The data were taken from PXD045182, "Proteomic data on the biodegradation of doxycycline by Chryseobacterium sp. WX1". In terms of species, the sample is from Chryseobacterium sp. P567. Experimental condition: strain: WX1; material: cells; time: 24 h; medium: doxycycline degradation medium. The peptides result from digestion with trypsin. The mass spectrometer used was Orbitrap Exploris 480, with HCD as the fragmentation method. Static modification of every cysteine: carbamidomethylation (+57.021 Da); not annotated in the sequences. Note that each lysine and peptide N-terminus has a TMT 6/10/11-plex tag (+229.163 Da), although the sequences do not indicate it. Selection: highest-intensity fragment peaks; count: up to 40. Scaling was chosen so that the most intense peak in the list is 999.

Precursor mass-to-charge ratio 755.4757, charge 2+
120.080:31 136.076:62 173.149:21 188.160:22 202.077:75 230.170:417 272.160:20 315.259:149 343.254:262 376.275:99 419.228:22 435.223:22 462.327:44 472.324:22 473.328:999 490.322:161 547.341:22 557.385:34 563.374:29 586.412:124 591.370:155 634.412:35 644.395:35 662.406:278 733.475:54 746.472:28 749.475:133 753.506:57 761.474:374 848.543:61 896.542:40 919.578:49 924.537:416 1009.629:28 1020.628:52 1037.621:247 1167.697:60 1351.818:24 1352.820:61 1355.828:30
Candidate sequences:
1) LFTAVYIPK (prob. 0.99)
Mods: only the fixed ones; Molecular formula: C69[13C]8H122N12[15N]2O16; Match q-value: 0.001; Measured neutral mass: 1508.937 Da; Residues whose order the peaks leave open: none
Identified fragments:
120.080 → immonium F
136.076 → immonium Y
230.170 → whole tag
272.160 → TAV internal
315.259 → a1
343.254 → b1
376.275 → y1
419.228 → FTAV internal
435.223 → TAVY internal
462.327 → a2
473.328 → y2
490.322 → b2
563.374 → a3
586.412 → y3
591.370 → b3
634.412 → a4
644.395 → b4-H2O
662.406 → b4
733.475 → a5
746.472 → parent-H2O^2+
749.475 → y4
761.474 → b5
848.543 → y5
896.542 → a6
919.578 → y6
924.537 → b6
1009.629 → a7
1020.628 → y7
1037.621 → b7
1167.697 → y8